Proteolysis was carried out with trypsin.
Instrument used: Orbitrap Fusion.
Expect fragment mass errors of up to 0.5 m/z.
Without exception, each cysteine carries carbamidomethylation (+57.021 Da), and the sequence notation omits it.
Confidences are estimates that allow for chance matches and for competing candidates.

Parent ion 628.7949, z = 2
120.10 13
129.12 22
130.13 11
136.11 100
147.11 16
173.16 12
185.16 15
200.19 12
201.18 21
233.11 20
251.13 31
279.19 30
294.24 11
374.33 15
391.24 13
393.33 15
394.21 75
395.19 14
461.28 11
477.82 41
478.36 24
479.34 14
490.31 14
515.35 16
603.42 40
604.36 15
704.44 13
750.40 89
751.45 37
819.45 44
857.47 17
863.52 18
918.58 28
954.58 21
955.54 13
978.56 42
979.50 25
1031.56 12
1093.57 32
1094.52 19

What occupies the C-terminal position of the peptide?
Lysine [K].

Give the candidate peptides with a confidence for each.
1. YDDIFNDNLK	99%

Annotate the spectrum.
{"750.40": "y6", "394.21": "b3", "978.56": "y8", "603.42": "y5", "751.45": "y6 isotope", "1093.57": "y9", "251.13": "a2", "279.19": "b2", "979.50": "y8 isotope", "129.12": "y1-H2O", "1094.52": "y9 isotope", "863.52": "y7", "147.11": "y1", "604.36": "y5 isotope", "374.33": "y3", "395.19": "b3 isotope", "120.10": "Imm-F"}

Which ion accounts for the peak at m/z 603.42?
m/z 603.42 is due to y5, that is, the last 5 residues (NDNLK), charge 1+.

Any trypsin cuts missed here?
Zero.

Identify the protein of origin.
Abortive phage infection protein C-terminal domain-containing protein (Nmar_1444, A9A3S8), residues 431 to 440.